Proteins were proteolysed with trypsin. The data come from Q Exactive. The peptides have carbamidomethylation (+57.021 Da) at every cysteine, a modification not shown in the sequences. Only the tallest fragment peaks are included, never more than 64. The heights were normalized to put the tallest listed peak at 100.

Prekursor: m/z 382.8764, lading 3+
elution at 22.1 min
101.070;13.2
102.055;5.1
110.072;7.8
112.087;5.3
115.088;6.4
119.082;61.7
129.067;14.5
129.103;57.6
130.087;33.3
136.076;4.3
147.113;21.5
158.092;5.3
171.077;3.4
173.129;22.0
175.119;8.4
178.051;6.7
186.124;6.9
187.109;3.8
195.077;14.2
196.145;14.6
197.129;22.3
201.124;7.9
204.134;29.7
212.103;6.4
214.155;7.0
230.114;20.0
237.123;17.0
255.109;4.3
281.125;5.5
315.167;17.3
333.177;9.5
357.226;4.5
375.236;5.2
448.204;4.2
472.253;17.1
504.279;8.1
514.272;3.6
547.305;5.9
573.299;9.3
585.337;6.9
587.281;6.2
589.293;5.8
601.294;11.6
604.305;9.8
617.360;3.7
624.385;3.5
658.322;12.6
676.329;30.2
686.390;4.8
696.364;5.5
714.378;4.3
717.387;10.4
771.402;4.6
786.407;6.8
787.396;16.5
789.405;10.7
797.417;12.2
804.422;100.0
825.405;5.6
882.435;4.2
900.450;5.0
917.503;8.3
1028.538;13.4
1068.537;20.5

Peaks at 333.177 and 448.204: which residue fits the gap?
The peaks are 115.027 apart, matching aspartate (D) with residue mass 115.027.

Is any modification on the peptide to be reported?
No modification to report.

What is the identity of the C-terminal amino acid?
Residue: lysine (K).

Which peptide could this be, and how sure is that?
TQISIRDEGK
Match probability: 0.99

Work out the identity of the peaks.
* 101.070 = immonium Q
* 102.055 = immonium E
* 112.087 = immonium R-NH3
* 129.103 = y1-H2O
* 130.087 = y1-NH3
* 147.113 = y1
* 173.129 = IS-CO internal
* 186.124 = y2-H2O
* 187.109 = y2-NH3
* 201.124 = IS internal
* 204.134 = y2
* 212.103 = b2-H2O
* 230.114 = b2
* 315.167 = y3-H2O
* 333.177 = y3
* 357.226 = SIR internal
* 448.204 = y4
* 472.253 = SIRD internal
* 587.281 = y5-NH3
* 604.305 = y5
* 717.387 = y6
* 786.407 = y7-H2O
* 787.396 = y7-NH3
* 797.417 = b7-NH3
* 804.422 = y7
* 917.503 = y8
* 1028.538 = y9-NH3

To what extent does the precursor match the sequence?
The theoretical m/z is 382.8753, which gives an error of +2.9 ppm.